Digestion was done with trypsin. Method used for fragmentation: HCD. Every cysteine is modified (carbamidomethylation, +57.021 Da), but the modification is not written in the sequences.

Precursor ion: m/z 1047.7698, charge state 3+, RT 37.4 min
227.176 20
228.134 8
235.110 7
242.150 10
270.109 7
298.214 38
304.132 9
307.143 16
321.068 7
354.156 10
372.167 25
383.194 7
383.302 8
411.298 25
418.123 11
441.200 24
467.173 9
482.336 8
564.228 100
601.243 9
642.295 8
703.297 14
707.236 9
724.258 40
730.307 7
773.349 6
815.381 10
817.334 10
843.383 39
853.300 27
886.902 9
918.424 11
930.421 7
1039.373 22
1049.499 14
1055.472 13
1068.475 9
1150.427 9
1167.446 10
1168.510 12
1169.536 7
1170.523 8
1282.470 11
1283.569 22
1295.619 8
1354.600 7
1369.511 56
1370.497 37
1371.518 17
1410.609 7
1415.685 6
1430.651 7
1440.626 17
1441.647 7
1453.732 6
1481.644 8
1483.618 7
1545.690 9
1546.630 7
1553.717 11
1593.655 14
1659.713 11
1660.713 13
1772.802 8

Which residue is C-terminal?
Lysine, K.

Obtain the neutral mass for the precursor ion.
First m/z − 1.00728, then × 3: 3140.288 Da.

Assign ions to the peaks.
564.228 = y4 | 1369.511 = y10 | 724.258 = y5 | 843.383 = b7 | 853.300 = y6 | 372.167 = b3 | 441.200 = int(PDLD) | 1283.569 = b11 | 1039.373 = y7 | 307.143 = y2 | 703.297 = int(PDLDFD) | 1660.713 = b14 13C | 1055.472 = b9 | 1282.470 = y9 | 418.123 = int(CPC) | 1659.713 = b14 | 354.156 = b3-H2O | 1167.446 = y8 | 1545.690 = b13 | 886.902 = b15 2+ | 1150.427 = y8-NH3 | 467.173 = y3 | 707.236 = y5-NH3 | 1772.802 = b15 | 228.134 = int(NI) | 642.295 = b11 2+ | 730.307 = b6 | 321.068 = int(CC) | 930.421 = b16 2+ | 1430.651 = b12 | 235.110 = b2 | 773.349 = b13 2+

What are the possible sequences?
SFHPTCLPDLDFDNISDQWECPCCK
Est. probability: 0.99

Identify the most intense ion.
m/z 564.228 corresponds to y4, i.e. the last 4 residues (PCCK), charge 1+.